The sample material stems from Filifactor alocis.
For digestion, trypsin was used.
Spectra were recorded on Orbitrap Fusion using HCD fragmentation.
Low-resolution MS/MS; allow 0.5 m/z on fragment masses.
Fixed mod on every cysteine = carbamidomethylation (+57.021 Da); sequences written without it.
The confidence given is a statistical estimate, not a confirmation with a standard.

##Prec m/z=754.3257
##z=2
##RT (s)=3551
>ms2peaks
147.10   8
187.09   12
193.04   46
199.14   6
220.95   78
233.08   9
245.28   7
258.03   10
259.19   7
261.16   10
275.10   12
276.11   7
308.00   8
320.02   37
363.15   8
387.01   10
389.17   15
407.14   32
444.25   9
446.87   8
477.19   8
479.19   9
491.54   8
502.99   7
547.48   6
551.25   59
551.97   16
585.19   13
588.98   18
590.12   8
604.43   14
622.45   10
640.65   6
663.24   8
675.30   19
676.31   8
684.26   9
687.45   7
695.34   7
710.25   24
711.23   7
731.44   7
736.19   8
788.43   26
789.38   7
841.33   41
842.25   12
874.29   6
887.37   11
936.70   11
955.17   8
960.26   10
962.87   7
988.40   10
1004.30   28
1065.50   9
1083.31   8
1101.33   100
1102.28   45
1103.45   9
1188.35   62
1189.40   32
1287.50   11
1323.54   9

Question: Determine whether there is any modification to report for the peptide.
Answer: No, none to report.

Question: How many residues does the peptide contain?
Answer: It has 13 residues.

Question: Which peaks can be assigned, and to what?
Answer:
147.10 y1 +K
710.25 y6
841.33 y7 +M
1004.30 y8 +Y
1101.33 y9 +P
551.25 y9^2
1188.35 y10 +S
1287.50 y11 +V
220.95 b2 +GY
320.02 b3 +V
258.03 y2-H2O
193.04 a2
389.17 b4-H2O or y3-H2O
407.14 y3 or b4
1083.31 b10-H2O or y9-H2O
711.23 y6+i
842.25 y7+i
1102.28 y9+i
1189.40 y10+i

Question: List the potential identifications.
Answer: GYVSPYMSTDMEK
Estimated probability: 99%
Next best: nothing close

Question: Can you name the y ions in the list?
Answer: y1, y6, y7, y8, y9, y10 and y11.

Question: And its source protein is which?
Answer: Chaperonin GroEL (groEL, D6GT67), residues 196 to 208.

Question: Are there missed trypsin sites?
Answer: Zero.